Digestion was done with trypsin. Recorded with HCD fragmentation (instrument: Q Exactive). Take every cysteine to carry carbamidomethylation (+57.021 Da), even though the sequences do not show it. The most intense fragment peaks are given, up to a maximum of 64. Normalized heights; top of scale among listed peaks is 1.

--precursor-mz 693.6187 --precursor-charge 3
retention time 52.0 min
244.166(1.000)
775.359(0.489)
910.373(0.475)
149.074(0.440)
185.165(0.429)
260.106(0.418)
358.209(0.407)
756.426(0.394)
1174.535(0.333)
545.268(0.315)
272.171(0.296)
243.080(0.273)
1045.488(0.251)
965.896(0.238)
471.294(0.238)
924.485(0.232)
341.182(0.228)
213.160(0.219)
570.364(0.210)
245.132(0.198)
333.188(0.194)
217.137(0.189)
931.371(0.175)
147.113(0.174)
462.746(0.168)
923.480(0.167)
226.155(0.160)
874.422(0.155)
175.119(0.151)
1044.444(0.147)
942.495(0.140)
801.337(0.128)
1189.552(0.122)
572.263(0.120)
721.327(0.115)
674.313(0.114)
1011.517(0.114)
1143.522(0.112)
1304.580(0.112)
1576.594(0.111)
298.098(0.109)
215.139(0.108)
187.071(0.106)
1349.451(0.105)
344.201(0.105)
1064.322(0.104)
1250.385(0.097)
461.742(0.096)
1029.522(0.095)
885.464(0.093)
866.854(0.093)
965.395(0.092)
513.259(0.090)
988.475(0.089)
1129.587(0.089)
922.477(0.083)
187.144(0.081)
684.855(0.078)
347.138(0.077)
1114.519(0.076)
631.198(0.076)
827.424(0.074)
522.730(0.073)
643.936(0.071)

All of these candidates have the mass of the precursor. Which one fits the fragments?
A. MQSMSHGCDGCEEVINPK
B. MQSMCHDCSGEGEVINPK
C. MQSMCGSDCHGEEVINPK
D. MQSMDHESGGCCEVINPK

B (MQSMCHDCSGEGEVINPK). Matched ions (b and y): 12 for A, 17 for B, 12 for C and 10 for D.

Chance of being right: 99%
Fragment assignments: 147.11 y1 | 244.17 y2 | 358.21 y3 | 471.29 y4 | 570.36 y5 | 756.43 y7 | 885.46 y8 | 942.50 y9 | 1029.52 y10 | 1189.55 y11 | 1304.58 y12 | 721.33 y13++ | 801.34 y14++ | 866.85 y15++ | 910.37 y16++ | 260.11 b2 | 347.14 b3 | 226.16 y2-H2O | 341.18 y3-NH3 | 924.49 y9-H2O | 462.75 y9-H2O++ | 1011.52 y10-H2O | 965.40 y17-H2O++ | 965.90 y17-NH3++ | 243.08 b2-NH3 | 185.17 VI-CO internal | 187.07 GE internal | 213.16 VI internal | 298.10 CH internal